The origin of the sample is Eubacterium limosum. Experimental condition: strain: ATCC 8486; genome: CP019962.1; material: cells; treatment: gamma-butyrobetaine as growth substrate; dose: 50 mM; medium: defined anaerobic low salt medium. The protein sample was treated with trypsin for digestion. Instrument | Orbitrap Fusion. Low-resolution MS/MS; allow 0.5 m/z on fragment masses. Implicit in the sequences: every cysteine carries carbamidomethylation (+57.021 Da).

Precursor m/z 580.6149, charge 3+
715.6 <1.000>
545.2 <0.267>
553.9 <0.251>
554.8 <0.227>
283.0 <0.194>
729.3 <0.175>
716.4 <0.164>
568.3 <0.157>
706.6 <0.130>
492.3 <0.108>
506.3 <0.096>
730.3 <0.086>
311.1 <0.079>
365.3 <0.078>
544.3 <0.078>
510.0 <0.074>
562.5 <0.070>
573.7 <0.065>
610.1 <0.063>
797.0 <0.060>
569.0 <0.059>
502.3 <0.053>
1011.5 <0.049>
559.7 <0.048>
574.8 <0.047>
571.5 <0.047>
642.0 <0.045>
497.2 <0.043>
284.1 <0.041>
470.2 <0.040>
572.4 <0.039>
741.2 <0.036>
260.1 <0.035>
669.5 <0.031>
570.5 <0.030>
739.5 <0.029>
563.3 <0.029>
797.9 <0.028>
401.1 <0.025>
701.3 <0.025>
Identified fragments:
260.1 → y2
283.0 → a2
311.1 → b2
365.3 → y6++
506.3 → b8++
545.2 → a4
642.0 → y11++
706.6 → y12-H2O++
715.6 → y12++
729.3 → y6
730.3 → y6 M+1
797.0 → y13++
1011.5 → b8
First choice: FYFDTHTVPQEDLK [very high]
PTMs: none
Explained intensity: 55%
Bond coverage: 5 of 13
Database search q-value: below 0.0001
Measured neutral mass: 1738.823 Da
Order not fixed by the main ion series: D4-V8, P9-D12, L13-K14